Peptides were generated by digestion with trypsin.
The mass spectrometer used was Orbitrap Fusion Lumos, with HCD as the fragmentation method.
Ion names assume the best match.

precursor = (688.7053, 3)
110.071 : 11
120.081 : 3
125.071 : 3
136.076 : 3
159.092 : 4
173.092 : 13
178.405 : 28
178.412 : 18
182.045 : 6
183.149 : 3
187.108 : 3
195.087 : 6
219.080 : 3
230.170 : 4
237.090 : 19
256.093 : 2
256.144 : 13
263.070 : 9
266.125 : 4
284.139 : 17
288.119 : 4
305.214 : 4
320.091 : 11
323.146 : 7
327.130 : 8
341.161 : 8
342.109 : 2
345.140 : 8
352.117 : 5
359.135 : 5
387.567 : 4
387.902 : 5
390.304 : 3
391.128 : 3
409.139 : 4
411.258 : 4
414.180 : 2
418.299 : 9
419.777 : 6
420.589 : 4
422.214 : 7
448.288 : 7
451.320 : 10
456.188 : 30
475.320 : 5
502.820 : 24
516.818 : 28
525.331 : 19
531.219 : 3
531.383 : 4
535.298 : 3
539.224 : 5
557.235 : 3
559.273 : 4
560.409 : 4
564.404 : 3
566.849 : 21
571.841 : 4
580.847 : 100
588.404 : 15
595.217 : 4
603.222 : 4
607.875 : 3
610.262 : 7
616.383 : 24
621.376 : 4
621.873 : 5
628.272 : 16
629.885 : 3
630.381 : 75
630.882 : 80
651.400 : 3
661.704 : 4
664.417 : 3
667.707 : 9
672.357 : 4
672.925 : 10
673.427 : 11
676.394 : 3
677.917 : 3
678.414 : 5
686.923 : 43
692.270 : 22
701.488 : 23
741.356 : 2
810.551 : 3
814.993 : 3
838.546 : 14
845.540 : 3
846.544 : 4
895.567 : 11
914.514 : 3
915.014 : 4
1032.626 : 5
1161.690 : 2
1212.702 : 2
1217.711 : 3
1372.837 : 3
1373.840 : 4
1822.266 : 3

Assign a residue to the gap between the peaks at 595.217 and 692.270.
It works out to 97.053, which fits proline (P) (residue mass 97.053).

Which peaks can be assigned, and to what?
y2 +M[Oxidation]A	237.09
y3 +D	352.12
y4 +G	409.14
y5 +W	595.22
y6 +P	692.27
b1 +[TMTpro]-I	418.30
b2 +G	475.32
b3 +L	588.40
b4 +I	701.49
b5 +H	838.55
b5^2	419.78
b6 +G	895.57
b6^2	448.29
b7 +H	1032.63
b7^2	516.82
b8^2 +Q	580.85
b9^2 +V	630.38
b10 +I	1372.84
b10^2	686.92
b14^2	914.51
y2-CH4SO	173.09
y2-H2O	219.08
y3-CH4SO	288.12
y4-CH4SO	345.14
y4-H2O	391.13
y5-CH4SO	531.22
y6-CH4SO	628.27
y7-CH4SO	741.36
b8-H2O^2	571.84
b9-H2O^2	621.38
b9-NH3^2	621.87
b10-H2O^2	677.92
b10-NH3^2	678.41
a1	390.30
a3	560.41
a5	810.55
int HG	195.09
int PW-CO	256.14
int DM[Oxidation]	263.07
int HQ	266.13
int PW	284.14
int GDM[Oxidation]	320.09
int GHQ	323.15
int PWG	341.16
int WGD	359.14
int GHQV	422.21
int PWGD	456.19
int PWGDM[Oxidation]	603.22
imm H	110.07
imm W	159.09
cleaved tag	305.21
b9^2 iso1	630.88
b14^2 iso1	915.01
b10 iso1	1373.84

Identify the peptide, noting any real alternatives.
[TMTpro]-IGLIHGHQVIPWGDM[Oxidation]A, probability 0.99

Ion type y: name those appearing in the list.
y2, y3, y4, y5 and y6.

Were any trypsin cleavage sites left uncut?
There are none.

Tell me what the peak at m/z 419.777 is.
The identity of the m/z 419.777 peak is b5^2: the first 5 residues (IGLIH), charge 2+.